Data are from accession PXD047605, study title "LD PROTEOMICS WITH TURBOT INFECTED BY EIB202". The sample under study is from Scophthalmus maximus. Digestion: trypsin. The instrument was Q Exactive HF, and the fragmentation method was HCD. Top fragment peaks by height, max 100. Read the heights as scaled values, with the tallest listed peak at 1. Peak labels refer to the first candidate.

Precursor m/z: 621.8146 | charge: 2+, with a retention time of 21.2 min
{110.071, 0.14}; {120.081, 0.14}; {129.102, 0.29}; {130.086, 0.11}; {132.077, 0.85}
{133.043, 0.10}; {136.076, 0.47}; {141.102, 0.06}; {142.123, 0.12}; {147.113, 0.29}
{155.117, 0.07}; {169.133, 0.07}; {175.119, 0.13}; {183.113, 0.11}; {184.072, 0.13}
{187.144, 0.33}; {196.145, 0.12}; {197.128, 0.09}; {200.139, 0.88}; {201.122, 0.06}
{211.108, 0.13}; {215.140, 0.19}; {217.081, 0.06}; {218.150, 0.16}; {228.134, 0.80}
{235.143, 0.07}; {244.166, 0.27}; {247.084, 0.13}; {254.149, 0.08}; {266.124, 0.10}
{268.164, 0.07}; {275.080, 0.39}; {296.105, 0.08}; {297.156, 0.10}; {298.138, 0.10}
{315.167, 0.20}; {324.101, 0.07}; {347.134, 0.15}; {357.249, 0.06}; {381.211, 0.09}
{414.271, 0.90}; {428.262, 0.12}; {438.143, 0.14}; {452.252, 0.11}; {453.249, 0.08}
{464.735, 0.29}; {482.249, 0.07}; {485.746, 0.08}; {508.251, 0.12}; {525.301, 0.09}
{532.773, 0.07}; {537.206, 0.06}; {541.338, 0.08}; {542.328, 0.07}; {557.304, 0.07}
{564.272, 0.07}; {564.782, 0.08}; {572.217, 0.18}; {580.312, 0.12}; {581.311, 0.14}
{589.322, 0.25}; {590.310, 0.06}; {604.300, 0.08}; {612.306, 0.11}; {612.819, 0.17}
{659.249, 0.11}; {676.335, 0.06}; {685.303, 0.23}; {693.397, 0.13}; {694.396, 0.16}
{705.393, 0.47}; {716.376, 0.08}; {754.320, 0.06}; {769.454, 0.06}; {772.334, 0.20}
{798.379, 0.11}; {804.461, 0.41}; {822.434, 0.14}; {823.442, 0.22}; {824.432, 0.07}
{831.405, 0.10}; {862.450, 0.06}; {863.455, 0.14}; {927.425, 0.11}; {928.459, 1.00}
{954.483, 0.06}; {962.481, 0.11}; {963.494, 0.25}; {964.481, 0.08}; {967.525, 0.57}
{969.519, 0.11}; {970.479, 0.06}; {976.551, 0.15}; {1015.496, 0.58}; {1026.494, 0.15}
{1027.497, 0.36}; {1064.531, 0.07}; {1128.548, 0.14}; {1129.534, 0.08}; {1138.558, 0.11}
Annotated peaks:
| m/z | ion |
|---|---|
| 147.11 | y1 |
| 244.17 | y2 |
| 357.25 | y3 |
| 716.38 | y6 |
| 831.41 | y7 |
| 928.46 | y8 |
| 464.74 | y8^2 |
| 1015.50 | y9 |
| 508.25 | y9^2 |
| 228.13 | b2 |
| 315.17 | b3 |
| 129.10 | y1-H2O |
| 130.09 | y1-NH3 |
| 211.11 | b2-NH3 |
| 297.16 | b3-H2O |
| 298.14 | b3-NH3 |
| 200.14 | a2 |
| 572.22 | internal-PDETE |
| 685.30 | internal-PDETEI |
First choice: NLSPDETEIPK
Probability correct: 0.99
Also possible: n/a
Calculated monoisotopic mass: 1241.6139 Da
Matched intensity: 32%
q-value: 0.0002
Observed mass: 1241.615 Da
Order not fixed by the main ion series: N1-L2, E6-E8